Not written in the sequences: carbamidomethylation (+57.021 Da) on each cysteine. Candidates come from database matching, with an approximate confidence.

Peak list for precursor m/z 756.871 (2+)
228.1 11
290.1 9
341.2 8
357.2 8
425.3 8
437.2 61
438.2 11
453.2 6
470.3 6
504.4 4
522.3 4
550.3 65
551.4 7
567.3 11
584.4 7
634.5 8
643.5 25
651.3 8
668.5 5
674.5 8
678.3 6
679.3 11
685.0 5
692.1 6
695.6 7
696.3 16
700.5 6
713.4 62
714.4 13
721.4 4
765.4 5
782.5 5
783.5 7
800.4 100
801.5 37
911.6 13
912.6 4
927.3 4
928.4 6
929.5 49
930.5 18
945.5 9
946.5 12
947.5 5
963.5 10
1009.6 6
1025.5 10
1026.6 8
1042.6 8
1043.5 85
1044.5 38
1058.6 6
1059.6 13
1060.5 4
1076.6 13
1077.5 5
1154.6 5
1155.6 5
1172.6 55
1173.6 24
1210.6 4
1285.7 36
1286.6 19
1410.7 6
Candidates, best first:
1. LNLENESYIFDR - 99%
Mods: none
Chemical formula: C67H101N17O23
Cleavages seen: 9 of 11
Protein: Large ribosomal subunit protein uL18 (rplR, Q601J8)
Observed mass: 1511.727 Da
Order taken from the database: S7-Y8, D11-R12
Peak labels:
228.1 11 b2
290.1 9 y2
341.2 8 b3
357.2 8 n/a
425.3 8 n/a
437.2 61 y3
438.2 11 y3 isotope
453.2 6 b4-17
470.3 6 b4
504.4 4 n/a
522.3 4 y8(2+)
550.3 65 y4
551.4 7 y4 isotope
567.3 11 b5-17
584.4 7 b5
634.5 8 y10-18(2+)
643.5 25 y10(2+)
651.3 8 n/a
668.5 5 n/a
674.5 8 n/a
678.3 6 n/a
679.3 11 n/a
685.0 5 n/a
692.1 6 n/a
695.6 7 n/a
696.3 16 b6-17 or y5-17
700.5 6 y11(2+)
713.4 62 y5 or b6
714.4 13 n/a
721.4 4 n/a
765.4 5 n/a
782.5 5 n/a
783.5 7 n/a
800.4 100 y6
801.5 37 y6 isotope
911.6 13 n/a
912.6 4 n/a
927.3 4 n/a
928.4 6 n/a
929.5 49 y7
930.5 18 y7 isotope
945.5 9 b8-18
946.5 12 b8-17
947.5 5 b8-17 isotope
963.5 10 b8
1009.6 6 n/a
1025.5 10 y8-18
1026.6 8 n/a
1042.6 8 n/a
1043.5 85 y8
1044.5 38 y8 isotope
1058.6 6 b9-18
1059.6 13 b9-17
1060.5 4 b9-17 isotope
1076.6 13 b9
1077.5 5 b9 isotope
1154.6 5 y9-18
1155.6 5 y9-17
1172.6 55 y9
1173.6 24 y9 isotope
1210.6 4 n/a
1285.7 36 y10
1286.6 19 y10 isotope
1410.7 6 n/a

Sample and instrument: The study's record names Mesomycoplasma hyopneumoniae 232 and Mycoplasma feriruminatoris. Whole-proteome label-free shotgun comparison of a slow-growing mycoplasma (M. hyopneumoniae) and a fast-growing one (M. feriruminatoris) to study proteome features linked to growth rate. Cells of each species were grown in their own medium, lysed with urea or SDS buffer, with two biological replicates per condition and species. Recorded for this sample: strain: 232; material: cells; medium: Hayflick medium without glucose with 0.5% sodium pyruvate; time: 48 h growth. Protein digestion was performed with trypsin. MS/MS on LTQ Orbitrap Velos, fragmentation by CID. Fragment masses are of low resolution, good to about 0.5 m/z.